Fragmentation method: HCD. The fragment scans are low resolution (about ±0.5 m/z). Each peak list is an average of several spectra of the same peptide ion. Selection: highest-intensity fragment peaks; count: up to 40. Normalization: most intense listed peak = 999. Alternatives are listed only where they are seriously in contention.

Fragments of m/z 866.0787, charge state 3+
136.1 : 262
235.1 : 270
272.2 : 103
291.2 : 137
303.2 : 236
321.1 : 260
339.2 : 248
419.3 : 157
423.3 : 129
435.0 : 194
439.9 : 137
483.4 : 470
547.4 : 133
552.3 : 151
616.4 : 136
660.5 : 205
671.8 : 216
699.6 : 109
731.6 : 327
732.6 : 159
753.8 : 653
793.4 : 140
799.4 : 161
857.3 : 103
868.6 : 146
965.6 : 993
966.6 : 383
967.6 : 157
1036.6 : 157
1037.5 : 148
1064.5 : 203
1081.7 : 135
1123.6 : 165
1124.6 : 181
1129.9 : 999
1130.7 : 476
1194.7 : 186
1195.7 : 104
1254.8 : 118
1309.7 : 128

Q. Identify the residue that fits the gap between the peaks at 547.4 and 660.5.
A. The match is leucine or isoleucine (L/I): gap 113.1, residue mass 113.1.

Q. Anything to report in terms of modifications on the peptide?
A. No.

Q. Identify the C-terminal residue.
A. It is arginine (R).

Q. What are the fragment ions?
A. {"136.1": "immonium Y", "272.2": "y2", "321.1": "b3-18", "339.2": "b3", "419.3": "y3", "435.0": "y7^2+", "483.4": "y8^2+", "547.4": "y4", "660.5": "y5", "731.6": "y6", "732.6": "y6 isotope", "753.8": "y20^3+", "799.4": "y21^3+", "868.6": "y7", "965.6": "y8", "966.6": "y8 isotope", "1036.6": "y9", "1123.6": "y10", "1124.6": "b10", "1129.9": "y20^2+", "1194.7": "y11", "1195.7": "y11 isotope", "1309.7": "y12"}

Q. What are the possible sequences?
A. NSHPPVEEFSYDASAPHALQFPR - high

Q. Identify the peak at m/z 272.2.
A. The annotation at m/z 272.2 is y2, which stands for the last 2 residues (PR), charge 1+.

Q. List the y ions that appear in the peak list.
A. y2, y3, y4, y5, y6, y7, y8, y9, y10, y11, y12, y20 and y21.